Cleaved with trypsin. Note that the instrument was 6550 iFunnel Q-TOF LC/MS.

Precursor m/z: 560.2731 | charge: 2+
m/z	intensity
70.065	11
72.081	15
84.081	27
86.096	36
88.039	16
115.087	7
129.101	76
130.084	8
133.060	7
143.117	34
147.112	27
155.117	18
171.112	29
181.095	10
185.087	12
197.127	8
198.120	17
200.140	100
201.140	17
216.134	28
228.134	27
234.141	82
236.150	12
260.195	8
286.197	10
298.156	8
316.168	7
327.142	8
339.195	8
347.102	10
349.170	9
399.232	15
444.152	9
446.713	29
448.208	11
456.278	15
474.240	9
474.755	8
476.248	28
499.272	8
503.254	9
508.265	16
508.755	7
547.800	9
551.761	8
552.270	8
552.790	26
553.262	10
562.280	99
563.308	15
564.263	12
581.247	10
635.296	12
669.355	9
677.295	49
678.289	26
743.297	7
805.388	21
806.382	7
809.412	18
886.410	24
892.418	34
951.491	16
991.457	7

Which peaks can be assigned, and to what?
147.11 → y(1) +K
234.14 → y(2) +S
349.17 → y(3) +D
677.30 → y(6) +PC[Carbamidomethyl]A
805.39 → y(7) +K
892.42 → y(8) +S
446.71 → y(8)^2+
503.25 → y(9)^2+ +L
228.13 → b(2) +NL
886.41 → b(8)
129.10 → y(1)-18
130.08 → y(1)-17
216.13 → y(2)-18
200.14 → a(2)
551.76 → precursor-17^2+
347.10 → int. C[Carbamidomethyl]AD
444.15 → int. PC[Carbamidomethyl]AD
70.07 → Imm-P
84.08 → Imm-K-17
86.10 → Imm-L/I
88.04 → Imm-D

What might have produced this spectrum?
NLSKPC[Carbamidomethyl]ADSK
Est. probability: 99%

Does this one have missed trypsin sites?
Zero missed sites.

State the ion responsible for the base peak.
That's a(2) at m/z 200.140, in other words the first 2 residues (NL), charge 1+, minus CO.

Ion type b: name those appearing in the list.
b2 and b8.